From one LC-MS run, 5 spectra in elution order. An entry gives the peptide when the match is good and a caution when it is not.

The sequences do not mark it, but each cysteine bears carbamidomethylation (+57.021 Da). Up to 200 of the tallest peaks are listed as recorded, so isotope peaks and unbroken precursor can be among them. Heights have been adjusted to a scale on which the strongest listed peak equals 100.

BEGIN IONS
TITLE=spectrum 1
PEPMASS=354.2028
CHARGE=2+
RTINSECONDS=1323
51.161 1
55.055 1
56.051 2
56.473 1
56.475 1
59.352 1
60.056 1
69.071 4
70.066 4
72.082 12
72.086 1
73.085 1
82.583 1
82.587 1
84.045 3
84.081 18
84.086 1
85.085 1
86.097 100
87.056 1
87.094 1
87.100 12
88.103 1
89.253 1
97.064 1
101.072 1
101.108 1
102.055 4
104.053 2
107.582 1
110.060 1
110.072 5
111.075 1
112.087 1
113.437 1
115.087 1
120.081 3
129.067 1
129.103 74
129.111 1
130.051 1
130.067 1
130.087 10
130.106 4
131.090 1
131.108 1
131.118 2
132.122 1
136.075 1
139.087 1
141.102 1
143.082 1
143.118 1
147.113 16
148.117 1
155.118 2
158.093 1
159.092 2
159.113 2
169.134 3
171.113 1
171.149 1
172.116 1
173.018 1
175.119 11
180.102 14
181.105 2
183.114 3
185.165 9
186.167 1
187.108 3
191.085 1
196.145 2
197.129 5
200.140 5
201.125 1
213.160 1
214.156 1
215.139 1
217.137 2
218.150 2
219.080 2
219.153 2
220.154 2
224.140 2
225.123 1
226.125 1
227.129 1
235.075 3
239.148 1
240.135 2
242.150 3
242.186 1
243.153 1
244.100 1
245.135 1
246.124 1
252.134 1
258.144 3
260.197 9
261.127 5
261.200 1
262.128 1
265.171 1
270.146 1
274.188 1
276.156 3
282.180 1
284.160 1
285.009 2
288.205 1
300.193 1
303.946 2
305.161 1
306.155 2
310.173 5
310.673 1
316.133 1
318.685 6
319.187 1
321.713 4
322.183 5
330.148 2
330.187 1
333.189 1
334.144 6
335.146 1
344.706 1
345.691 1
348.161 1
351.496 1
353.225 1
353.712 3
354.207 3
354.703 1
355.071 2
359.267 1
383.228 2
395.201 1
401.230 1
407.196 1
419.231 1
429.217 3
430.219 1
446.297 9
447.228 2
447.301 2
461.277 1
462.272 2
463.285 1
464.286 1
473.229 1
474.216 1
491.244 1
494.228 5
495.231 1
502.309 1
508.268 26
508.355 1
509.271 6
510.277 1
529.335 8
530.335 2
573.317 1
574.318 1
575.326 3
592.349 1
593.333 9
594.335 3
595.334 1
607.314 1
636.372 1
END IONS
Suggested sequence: unidentified
Measured neutral mass: 706.391 Da

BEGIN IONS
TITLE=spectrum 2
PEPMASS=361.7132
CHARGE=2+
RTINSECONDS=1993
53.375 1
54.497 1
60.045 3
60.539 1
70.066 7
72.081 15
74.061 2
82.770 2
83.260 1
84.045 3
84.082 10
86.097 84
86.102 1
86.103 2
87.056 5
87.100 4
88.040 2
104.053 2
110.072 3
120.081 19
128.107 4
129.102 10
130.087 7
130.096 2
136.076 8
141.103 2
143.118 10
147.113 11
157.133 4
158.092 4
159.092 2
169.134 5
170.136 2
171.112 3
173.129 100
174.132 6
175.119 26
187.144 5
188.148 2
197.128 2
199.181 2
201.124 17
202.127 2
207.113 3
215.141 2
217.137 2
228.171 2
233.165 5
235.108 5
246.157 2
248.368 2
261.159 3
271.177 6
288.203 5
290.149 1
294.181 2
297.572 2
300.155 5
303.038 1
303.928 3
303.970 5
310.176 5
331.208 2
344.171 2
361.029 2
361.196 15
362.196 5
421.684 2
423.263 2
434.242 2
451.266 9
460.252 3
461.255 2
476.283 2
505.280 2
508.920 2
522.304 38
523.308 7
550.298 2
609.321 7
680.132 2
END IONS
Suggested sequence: unknown
Measured neutral mass: 721.412 Da

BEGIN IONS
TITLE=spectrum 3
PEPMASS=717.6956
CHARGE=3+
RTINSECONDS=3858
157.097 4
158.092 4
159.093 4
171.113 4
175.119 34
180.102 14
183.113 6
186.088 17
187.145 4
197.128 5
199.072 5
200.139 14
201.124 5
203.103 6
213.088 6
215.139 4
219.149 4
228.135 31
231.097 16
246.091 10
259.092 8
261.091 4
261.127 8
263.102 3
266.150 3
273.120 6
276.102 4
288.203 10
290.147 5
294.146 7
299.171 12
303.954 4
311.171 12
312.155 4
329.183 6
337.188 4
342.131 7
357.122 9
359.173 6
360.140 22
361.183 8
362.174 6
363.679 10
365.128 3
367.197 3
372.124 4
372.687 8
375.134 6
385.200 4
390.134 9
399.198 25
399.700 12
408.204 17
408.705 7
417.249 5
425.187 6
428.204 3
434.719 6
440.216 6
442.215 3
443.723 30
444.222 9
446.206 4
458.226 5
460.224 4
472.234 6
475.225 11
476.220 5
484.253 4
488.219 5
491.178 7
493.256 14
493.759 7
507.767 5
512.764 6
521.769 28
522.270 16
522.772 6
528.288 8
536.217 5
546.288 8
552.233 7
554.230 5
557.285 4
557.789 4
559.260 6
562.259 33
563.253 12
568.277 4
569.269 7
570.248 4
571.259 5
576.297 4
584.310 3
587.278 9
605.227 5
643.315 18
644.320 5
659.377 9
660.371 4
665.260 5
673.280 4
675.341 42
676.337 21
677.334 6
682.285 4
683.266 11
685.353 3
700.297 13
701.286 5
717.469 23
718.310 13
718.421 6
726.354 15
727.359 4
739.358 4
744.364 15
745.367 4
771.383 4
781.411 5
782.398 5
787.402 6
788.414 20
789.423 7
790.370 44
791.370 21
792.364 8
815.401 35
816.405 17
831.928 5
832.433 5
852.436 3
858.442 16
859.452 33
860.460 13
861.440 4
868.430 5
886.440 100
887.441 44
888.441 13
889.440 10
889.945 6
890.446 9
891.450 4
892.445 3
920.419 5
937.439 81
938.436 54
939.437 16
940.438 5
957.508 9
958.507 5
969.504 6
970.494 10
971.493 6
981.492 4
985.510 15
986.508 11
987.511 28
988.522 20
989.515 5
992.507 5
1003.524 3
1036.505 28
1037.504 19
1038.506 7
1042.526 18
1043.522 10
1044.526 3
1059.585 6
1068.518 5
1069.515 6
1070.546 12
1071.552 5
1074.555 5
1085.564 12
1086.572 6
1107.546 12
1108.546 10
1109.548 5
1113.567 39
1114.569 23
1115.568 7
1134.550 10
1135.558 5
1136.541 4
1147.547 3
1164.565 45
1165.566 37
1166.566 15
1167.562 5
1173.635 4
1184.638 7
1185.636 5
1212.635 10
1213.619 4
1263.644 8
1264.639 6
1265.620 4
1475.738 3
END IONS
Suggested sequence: unidentified
Measured neutral mass: 2150.065 Da
Several fragments fit a peptide of similar m/z: RGTGGVDTAAVGAVFDISNADR [z=3] - y1 = 175.12, y2 = 290.15, y3 = 361.18, y4 = 475.23, b6 = 528.29, y5 = 562.26, b7 = 643.32, y6 = 675.34, b8 = 744.36, y7 = 790.37, b9 = 815.40, b10 = 886.44, y8 = 937.44, b11 = 985.51, y9 = 1036.51, b12 = 1042.53, y10 = 1107.55, b13 = 1113.57, y11 = 1164.57, b14 = 1212.64

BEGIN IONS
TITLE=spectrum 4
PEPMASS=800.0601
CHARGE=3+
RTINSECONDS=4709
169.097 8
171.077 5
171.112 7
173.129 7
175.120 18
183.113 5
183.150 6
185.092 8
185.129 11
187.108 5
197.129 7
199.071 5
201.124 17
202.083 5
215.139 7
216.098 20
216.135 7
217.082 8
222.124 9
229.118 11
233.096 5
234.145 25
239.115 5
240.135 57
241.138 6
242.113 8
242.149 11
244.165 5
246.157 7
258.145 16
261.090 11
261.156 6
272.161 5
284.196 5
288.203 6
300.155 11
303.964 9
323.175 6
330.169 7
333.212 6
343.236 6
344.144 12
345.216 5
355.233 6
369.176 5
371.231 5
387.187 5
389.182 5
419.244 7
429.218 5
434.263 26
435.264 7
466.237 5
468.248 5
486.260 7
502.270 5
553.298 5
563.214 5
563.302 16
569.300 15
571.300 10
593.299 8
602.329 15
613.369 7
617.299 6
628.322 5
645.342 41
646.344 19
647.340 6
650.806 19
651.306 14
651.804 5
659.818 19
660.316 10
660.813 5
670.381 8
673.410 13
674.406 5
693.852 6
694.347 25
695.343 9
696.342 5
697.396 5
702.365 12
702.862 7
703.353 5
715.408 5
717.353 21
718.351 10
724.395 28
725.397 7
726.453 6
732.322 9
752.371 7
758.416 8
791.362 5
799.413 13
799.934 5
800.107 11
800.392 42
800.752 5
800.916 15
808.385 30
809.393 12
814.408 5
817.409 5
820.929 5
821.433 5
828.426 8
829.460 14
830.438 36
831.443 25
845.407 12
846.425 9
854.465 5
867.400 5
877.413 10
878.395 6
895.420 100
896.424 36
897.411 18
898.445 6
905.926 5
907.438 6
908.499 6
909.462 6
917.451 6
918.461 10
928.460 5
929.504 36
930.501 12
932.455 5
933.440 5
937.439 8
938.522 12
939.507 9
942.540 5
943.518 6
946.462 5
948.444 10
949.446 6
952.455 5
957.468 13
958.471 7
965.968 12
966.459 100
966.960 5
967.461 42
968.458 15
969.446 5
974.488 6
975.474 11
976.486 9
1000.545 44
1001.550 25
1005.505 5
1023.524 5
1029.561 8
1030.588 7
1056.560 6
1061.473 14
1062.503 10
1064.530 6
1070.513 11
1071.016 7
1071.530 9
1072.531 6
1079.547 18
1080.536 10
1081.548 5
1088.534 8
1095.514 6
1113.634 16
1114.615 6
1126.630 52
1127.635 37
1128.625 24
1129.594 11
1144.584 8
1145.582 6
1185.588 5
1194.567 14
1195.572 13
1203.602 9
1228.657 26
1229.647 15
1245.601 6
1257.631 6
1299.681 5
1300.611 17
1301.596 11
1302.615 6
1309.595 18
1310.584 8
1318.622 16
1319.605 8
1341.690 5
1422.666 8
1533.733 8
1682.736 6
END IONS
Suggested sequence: not identified
Measured neutral mass: 2397.158 Da
Several fragments fit a peptide of similar m/z: EKSELKMEIDDLASNMETVSK [z=3] - y2 = 234.15, b2 = 258.15, y3 = 333.21, y4 = 434.26, y5 = 563.30, y6 = 694.35, y7 = 808.39, y8 = 895.42, y9 = 966.46, y10 = 1079.55, y11 = 1194.57, y12 = 1309.60, b11 = 1318.62

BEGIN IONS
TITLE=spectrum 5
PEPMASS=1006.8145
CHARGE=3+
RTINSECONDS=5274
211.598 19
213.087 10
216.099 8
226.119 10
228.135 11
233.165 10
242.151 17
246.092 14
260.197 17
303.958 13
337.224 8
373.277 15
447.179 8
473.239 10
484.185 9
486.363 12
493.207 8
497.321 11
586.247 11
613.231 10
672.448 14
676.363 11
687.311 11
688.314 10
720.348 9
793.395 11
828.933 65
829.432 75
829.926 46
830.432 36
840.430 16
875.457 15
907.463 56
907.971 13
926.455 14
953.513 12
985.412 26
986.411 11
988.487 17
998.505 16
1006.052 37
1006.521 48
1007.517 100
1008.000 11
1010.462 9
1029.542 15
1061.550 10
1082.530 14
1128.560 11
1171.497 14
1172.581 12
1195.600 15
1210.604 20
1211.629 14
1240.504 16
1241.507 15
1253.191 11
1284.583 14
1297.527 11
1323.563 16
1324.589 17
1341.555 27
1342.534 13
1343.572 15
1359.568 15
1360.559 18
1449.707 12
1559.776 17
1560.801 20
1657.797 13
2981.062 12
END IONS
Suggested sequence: none found
Measured neutral mass: 3017.422 Da

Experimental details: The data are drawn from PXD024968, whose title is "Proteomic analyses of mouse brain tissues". Source species: Mus musculus. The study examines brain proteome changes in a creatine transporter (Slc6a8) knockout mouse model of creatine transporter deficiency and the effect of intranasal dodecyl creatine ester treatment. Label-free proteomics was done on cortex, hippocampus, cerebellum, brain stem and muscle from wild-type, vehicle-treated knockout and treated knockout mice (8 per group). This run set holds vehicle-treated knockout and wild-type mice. Proteins were proteolysed with trypsin. These are HCD spectra acquired on Q Exactive HF.